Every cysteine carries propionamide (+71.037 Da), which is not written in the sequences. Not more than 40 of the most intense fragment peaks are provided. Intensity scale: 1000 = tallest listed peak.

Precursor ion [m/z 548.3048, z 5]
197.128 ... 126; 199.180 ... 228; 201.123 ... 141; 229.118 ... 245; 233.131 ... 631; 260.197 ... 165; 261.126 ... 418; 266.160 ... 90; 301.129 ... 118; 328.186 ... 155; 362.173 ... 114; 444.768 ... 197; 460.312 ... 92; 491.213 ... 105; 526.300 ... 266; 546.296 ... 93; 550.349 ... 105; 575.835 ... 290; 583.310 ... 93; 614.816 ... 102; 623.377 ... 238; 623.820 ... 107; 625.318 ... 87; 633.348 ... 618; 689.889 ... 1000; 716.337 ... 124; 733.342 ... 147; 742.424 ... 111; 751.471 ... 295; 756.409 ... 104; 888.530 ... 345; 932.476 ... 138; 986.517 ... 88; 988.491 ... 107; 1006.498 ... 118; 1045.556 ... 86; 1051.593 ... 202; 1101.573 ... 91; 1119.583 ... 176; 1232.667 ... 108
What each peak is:
ion	m/z
y2 +IK	260.20
y4 +SL	460.31
y5 +Y	623.38
y6 +K	751.47
y7 +H	888.53
y7 2+	444.77
y8 +Y	1051.59
y8 2+	526.30
y9 2+ +V	575.84
y10 2+ +D	633.35
y11 2+ +I	689.89
b2 +M[Oxidation]L	261.13
b3 +T	362.17
b4 +E	491.21
b6 +LE	733.34
b8 +KA	932.48
b9 +L	1045.56
b11 2+ +NS	623.82
b2-CH4SO	197.13
b11-H2O 2+	614.82
a2	233.13
SI internal	201.12
ID internal	229.12
HK internal	266.16
YH internal	301.13
IDV internal	328.19
Interpretation: M[Oxidation]LTELEKALNSIIDVYHKYSLIK
P(correct): 99%
Close rivals: none
Modifications: oxidation on M1
Formula: C125H205N29O37S
Calculated monoisotopic mass: 2736.4772 Da
Precursor mass error: +3.8 ppm
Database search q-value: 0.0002
Species: Homo sapiens
Precursor neutral mass: 2736.488 Da
Order taken from the database: M1-L2, L5-E6, K7-A8, N10-S11, S20-L21, I22-K23

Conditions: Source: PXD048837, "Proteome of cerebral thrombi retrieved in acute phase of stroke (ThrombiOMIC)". Sample source (organism): Homo sapiens. Experimental condition: material: cerebral thrombus; clinical group: acute ischemic stroke with large vessel occlusion; treatment: mechanical thrombectomy; extract: gel portion 130-40 kDa, in-gel tryptic digest. Peptides were produced with trypsin as the protease. The fragmentation method was HCD, and the measurements were made on Q Exactive.